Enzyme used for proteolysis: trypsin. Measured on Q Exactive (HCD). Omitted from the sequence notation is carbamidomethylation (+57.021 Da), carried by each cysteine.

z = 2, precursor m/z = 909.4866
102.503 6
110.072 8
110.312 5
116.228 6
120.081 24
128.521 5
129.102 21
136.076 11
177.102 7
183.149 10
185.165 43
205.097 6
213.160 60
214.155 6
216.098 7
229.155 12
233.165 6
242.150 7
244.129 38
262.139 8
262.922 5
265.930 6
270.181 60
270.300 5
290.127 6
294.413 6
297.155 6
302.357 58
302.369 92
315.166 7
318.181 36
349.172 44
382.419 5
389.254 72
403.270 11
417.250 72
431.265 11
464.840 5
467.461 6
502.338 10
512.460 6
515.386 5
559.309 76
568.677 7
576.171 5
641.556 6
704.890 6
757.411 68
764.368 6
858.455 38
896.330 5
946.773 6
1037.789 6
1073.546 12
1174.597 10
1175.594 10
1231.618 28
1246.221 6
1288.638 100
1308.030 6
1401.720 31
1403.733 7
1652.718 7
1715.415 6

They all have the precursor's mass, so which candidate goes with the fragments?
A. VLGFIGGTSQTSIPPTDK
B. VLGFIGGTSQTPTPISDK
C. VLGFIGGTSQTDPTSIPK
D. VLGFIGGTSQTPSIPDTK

B, peptide VLGFIGGTSQTPTPISDK. Counting the matched b and y ions gives 11 for A, 13 for B, 10 for C and 10 for D.

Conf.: 0.99
Fragment matches: 120.081 is imm. F | 129.102 is y_1-H2O | 177.102 is internal-GF-CO | 185.165 is a_2 | 205.097 is internal-GF | 213.160 is b_2 | 216.098 is internal-SQ | 244.129 is y_2-H2O | 262.139 is y_2 | 270.181 is b_3 | 318.181 is internal-LGF | 349.172 is y_3 | 389.254 is a_4 | 417.250 is b_4 | 431.265 is internal-LGFI | 559.309 is y_5 | 757.411 is y_7 | 858.455 is y_8 | 1073.546 is y_10 | 1174.597 is y_11 | 1175.594 is y_11 isotope | 1231.618 is y_12 | 1288.638 is y_13 | 1401.720 is y_14